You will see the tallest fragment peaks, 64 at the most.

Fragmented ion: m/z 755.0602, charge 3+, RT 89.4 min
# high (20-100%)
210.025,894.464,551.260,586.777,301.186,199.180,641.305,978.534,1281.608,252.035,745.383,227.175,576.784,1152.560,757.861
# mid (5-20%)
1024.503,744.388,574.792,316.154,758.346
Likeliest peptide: RHHEAIGQGDALNDVVLHPGK
Reliability: 90%
Molecular formula: C97H155N33O30 | Precursor mass error: -1.3 ppm | Explained intensity: 38% | Bond coverage: 7 of 20 | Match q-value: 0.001 | Protein's organism: Pseudomonas putida | Residues the ladder does not order: R1-A5, G7-D10, N13-D14, V15-H18, P19-K21
Explained peaks: 551.260 = b10 2+ | 586.777 = b11 2+ | 301.186 = y3 | 978.534 = y9 | 757.861 = b14 2+ | 744.388 = b6 | 316.154 = b5 2+

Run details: In terms of species, the sample is from Pseudomonas putida KT2440. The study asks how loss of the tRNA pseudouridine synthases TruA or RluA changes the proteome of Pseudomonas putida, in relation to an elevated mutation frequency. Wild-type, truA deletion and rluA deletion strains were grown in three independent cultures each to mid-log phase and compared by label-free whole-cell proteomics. Sample details: strain: PaW85 (KT2440 isogenic); material: whole cells; genotype: truA deletion; medium: M9 glucose + casamino acids; time: mid-log phase. Proteolysis: trypsin. Instrument: LTQ Orbitrap XL.